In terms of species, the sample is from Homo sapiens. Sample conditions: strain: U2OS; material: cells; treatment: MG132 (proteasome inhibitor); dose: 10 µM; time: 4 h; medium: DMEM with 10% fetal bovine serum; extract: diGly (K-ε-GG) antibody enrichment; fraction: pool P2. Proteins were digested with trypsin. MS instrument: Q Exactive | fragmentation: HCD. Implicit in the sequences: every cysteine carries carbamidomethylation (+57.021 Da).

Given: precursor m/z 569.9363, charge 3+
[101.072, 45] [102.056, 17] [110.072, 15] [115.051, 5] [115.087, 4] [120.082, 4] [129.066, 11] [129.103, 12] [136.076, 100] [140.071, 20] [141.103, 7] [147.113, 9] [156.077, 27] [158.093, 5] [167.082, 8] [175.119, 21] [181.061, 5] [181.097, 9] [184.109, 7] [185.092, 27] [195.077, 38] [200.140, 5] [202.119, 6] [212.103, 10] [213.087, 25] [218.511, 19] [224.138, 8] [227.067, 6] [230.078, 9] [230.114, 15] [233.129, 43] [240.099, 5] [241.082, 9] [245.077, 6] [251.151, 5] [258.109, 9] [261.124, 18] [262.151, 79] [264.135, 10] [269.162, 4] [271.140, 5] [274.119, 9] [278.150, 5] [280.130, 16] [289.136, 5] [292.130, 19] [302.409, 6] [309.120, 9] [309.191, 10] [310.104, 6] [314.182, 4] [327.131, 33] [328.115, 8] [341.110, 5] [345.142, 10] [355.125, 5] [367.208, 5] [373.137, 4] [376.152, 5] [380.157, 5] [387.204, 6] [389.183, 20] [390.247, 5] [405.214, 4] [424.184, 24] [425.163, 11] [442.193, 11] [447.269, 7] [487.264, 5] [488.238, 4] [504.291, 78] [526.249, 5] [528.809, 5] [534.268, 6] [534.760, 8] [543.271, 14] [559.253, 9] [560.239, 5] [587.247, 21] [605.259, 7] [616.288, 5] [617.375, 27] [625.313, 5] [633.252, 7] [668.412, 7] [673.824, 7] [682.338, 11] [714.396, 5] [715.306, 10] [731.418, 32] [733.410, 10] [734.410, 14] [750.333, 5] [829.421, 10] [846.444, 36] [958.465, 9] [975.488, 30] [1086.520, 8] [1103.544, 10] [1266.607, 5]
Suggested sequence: QTDPYQEDNLK(gg)SR
Posterior probability: 99%
Molecular formula: C70H110N22O28; Theoretical neutral mass: 1706.7860 Da; Organism: Homo sapiens; Order not fixed by the main ion series: Q1-T2
Fragment assignments:
* 101.072 = a1
* 102.056 = immonium E
* 136.076 = immonium Y
* 158.093 = y1-NH3
* 175.119 = y1
* 202.119 = a2
* 212.103 = b2-H2O
* 213.087 = b2-NH3
* 227.067 = int(ED-H2O)
* 230.078 = int(DN)
* 230.114 = b2
* 233.129 = int(PY-CO)
* 240.099 = int(QE-H2O)
* 245.077 = int(ED)
* 258.109 = int(QE)
* 261.124 = int(PY)
* 262.151 = y2
* 264.135 = int(YQ-CO)
* 292.130 = int(YQ)
* 309.191 = y4++
* 327.131 = b3-H2O
* 328.115 = b3-NH3
* 345.142 = b3
* 355.125 = int(QED-H2O)
* 373.137 = int(QED)
* 376.152 = int(DPY)
* 389.183 = int(PYQ)
* 424.184 = b4-H2O
* 442.193 = b4
* 487.264 = y3-NH3
* 504.291 = y3
* 543.271 = y8-H2O++
* 587.247 = b5-H2O
* 605.259 = b5
* 617.375 = y4
* 633.252 = int(PYQED)
* 673.824 = y10-NH3++
* 682.338 = y10++
* 714.396 = y5-NH3
* 715.306 = b6-H2O
* 731.418 = y5
* 829.421 = y6-NH3
* 846.444 = y6
* 958.465 = y7-NH3
* 975.488 = y7
* 1086.520 = y8-NH3
* 1103.544 = y8
* 1266.607 = y9